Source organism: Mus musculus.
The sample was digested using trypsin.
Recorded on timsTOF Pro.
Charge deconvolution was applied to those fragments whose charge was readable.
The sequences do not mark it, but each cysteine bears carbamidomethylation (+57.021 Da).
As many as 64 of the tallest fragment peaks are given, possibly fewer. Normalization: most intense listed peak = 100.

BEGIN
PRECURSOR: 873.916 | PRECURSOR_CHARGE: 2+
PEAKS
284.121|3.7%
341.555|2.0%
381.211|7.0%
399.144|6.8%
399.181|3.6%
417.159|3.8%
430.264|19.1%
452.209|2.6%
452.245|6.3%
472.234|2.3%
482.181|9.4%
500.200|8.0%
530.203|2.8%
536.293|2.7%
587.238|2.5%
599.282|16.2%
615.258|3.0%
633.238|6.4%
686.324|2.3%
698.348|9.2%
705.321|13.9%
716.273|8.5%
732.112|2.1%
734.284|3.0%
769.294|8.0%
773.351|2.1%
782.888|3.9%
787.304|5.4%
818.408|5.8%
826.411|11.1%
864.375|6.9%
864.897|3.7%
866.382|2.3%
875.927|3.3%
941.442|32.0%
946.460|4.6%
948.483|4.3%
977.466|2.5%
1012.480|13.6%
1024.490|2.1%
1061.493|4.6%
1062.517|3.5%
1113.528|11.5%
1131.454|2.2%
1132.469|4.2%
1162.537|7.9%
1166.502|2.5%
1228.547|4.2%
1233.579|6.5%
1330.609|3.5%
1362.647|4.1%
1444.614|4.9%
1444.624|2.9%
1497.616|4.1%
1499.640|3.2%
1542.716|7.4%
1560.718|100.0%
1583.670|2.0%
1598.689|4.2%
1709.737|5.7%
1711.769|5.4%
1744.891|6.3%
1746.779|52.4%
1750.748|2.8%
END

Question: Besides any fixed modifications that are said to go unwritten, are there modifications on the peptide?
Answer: Negative.

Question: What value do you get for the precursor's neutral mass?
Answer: A neutral mass of 1745.817 Da follows from (m/z − 1.00728) × 2.

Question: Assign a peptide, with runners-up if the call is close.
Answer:
  SVPTEATDQICDPSVK | very high

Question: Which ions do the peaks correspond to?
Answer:
y4	430.264
y6	705.321
y7	818.408
y8	946.460
y9	1061.493
y10	1162.537
y11	1233.579
y14	1560.718
b7	686.324
y14-H2O	1542.716
b10-H2O	1024.490
b15-NH3	1583.670
precursor-H2O^2+	864.897
internal EATD	417.159
internal PTEATD	615.258

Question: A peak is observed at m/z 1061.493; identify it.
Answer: That peak, m/z 1061.493, is y9: the last 9 residues (DQICDPSVK), charge 1+.

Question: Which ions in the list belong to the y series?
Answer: y4, y6, y7, y8, y9, y10, y11 and y14.